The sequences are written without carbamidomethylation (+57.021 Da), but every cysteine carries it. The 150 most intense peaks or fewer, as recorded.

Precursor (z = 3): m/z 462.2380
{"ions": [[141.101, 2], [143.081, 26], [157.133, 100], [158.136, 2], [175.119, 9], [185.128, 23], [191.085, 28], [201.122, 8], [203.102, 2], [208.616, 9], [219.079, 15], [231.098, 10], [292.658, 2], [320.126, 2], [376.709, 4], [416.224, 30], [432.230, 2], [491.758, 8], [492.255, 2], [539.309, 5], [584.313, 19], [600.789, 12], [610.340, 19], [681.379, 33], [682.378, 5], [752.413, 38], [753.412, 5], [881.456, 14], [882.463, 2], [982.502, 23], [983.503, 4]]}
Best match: AISMTEAAANHIR (0.99)
PTMs: none
Calculated mass: 1383.6929 Da
Precursor error: -0.5 ppm
Intensity explained: 87%
Backbone bonds with an ion: 8 of 12
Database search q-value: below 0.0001
Observed mass: 1383.692 Da
Explained peaks:
- 175.119: y1
- 539.309: y4
- 610.340: y5
- 681.379: y6
- 752.413: y7
- 376.709: y7 2+
- 881.456: y8
- 982.502: y9
- 491.758: y9 2+
- 600.789: y11 2+
- 185.128: b2
- 432.230: y8-H2O 2+
- 157.133: a2
- 143.081: int. AA
- 191.085: int. SM-CO
- 201.122: int. IS
- 203.102: int. TE-CO
- 219.079: int. SM
- 231.098: int. TE
- 320.126: int. SMT
- 158.136: a2 M+1
- 492.255: y9 2+ M+1
- 682.378: y6 M+1
- 753.412: y7 M+1
- 882.463: y8 M+1
- 983.503: y9 M+1

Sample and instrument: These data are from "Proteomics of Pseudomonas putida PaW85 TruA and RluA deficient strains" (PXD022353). The sample material stems from Pseudomonas putida KT2440. Sample details: strain: PaW85 (KT2440 isogenic); material: whole cells; genotype: truA deletion; medium: M9 glucose + casamino acids; time: mid-log phase. Protein digestion was performed with trypsin. The data come from LTQ Orbitrap XL.